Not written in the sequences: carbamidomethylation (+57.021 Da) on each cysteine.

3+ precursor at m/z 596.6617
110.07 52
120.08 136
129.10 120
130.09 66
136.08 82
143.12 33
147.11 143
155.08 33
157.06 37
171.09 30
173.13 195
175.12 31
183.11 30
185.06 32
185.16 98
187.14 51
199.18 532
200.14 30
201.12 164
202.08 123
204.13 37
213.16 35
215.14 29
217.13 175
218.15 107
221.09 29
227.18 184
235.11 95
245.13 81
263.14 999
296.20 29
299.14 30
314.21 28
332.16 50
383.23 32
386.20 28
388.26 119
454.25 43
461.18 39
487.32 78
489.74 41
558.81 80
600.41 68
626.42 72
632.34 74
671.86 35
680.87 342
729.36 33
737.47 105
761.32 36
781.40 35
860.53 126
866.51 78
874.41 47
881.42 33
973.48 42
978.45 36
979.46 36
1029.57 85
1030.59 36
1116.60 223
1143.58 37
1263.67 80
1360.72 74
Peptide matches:
#1 LLSNPFSYEHLVGLAK (very strong)
PTMs: none
Chemical formula: C84H130N20O23
Share of listed intensity explained: 63%
Bonds covered: 13 of 15
Taxon: Dehalobacter restrictus
Measured neutral mass: 1786.963 Da
Residues the ladder does not order: G13-L14
Peak annotations: 147.11 (y1); 218.15 (y2); 388.26 (y4); 487.32 (y5); 600.41 (y6); 737.47 (y7); 866.51 (y8); 1029.57 (y9); 1116.60 (y10); 558.81 (y10^2); 1263.67 (y11); 632.34 (y11^2); 1360.72 (y12); 680.87 (y12^2); 781.40 (y14^2); 227.18 (b2); 314.21 (b3); 129.10 (y1-18); 130.09 (y1-17); 200.14 (y2-18); 201.12 (y2-17); 671.86 (y12-18^2); 296.20 (b3-18); 199.18 (a2); 185.16 (int(LV-28)); 202.08 (int(SN)); 213.16 (int(LV)); 217.13 (int(PF-28)); 235.11 (int(FS)); 245.13 (int(PF)); 299.14 (int(SNP)); 332.16 (int(PFS)); 761.32 (int(PFSYEH)); 110.07 (imm. H); 120.08 (imm. F); 136.08 (imm. Y)

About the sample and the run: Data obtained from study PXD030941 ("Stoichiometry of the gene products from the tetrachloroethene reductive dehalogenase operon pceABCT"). The sample material stems from Dehalobacter restrictus. Cell-free extracts and soluble and membrane fractions from cultures grown on H2 with tetrachloroethene were analysed by discovery shotgun proteomics. These runs guided peptide selection for a targeted, heavy-peptide quantification. enzyme=trypsin. MS/MS on Orbitrap Exploris 480, fragmentation by HCD.